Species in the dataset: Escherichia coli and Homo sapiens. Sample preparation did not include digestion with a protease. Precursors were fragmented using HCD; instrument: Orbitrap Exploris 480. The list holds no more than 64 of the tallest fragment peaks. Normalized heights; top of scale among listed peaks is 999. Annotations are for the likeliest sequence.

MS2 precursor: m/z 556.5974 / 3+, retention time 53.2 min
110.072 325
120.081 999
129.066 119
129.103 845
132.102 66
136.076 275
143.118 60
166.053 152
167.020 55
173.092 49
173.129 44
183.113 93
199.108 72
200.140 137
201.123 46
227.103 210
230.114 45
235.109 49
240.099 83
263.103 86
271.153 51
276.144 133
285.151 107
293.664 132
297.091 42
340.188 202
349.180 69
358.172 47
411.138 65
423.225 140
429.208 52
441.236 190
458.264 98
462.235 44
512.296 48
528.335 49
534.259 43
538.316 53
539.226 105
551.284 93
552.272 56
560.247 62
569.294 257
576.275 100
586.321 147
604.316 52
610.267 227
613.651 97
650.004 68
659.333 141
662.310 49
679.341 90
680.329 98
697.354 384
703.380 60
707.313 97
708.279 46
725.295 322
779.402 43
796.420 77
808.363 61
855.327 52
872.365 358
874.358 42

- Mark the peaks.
  166.053  y1
297.091  y2
411.138  y3
610.267  y5
725.295  y6
872.365  y7
227.103  b2
340.188  b3
441.236  b4
569.294  b5
697.354  b6
796.420  b7
808.363  y7-CH4SO
423.225  b4-H2O
551.284  b5-H2O
552.272  b5-NH3
679.341  b6-H2O
680.329  b6-NH3
199.108  a2
200.140  internal AK
230.114  internal TQ
235.109  internal FD-CO
263.103  internal FD
358.172  internal TQQ
429.208  internal DAKN
462.235  internal FDAK
120.081  immonium F

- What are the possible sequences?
  PELTQQVFDAKNMM[Oxidation] (prob. 0.95) / PELTQQVFDAKNM[Oxidation]M (prob. 0.05)
Localization is not certain.

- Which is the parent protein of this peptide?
  Tubulin beta chain (TUBB, P07437, Homo sapiens), residues 287 to 300.

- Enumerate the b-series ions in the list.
  b2, b3, b4, b5, b6 and b7.